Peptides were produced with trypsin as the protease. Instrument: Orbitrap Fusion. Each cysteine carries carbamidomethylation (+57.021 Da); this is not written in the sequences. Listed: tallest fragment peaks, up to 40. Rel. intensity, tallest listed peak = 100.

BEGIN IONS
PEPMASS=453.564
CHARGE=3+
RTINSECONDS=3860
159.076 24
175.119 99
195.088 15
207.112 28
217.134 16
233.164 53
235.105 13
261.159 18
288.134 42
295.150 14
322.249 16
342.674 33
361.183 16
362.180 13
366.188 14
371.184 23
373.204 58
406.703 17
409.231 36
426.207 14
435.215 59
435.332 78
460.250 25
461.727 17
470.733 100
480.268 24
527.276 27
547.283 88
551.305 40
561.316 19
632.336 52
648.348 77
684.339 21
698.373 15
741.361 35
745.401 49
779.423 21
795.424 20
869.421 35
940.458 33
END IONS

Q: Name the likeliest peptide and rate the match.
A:
1) ASFLAGAGHSVADR - confident, 99%

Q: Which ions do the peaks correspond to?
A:
175.119 → y1
361.183 → y3
460.250 → y4
684.339 → y6
342.674 → y6^2
741.361 → y7
371.184 → y7^2
869.421 → y9
435.215 → y9^2
940.458 → y10
470.733 → y10^2
527.276 → y11^2
159.076 → b2
547.283 → b6
406.703 → b9^2
362.180 → y7-18^2
426.207 → y9-18^2
461.727 → y10-18^2
288.134 → b3-18
195.088 → internal GH
207.112 → internal SF-28
233.164 → internal FL-28
235.105 → internal SF
261.159 → internal FL

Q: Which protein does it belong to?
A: 2''-deoxycytidine 5''-triphosphate deaminase-like protein (SPO2498, Q5LQJ2, Ruegeria pomeroyi), residues 48 to 61.

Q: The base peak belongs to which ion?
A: The ion observed at m/z 470.733 is y10^2. It represents the last 10 residues (AGAGHSVADR), charge 2+.

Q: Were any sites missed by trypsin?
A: The peptide contains none.

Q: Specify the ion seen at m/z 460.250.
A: m/z 460.250: y4, the last 4 residues (VADR), charge 1+.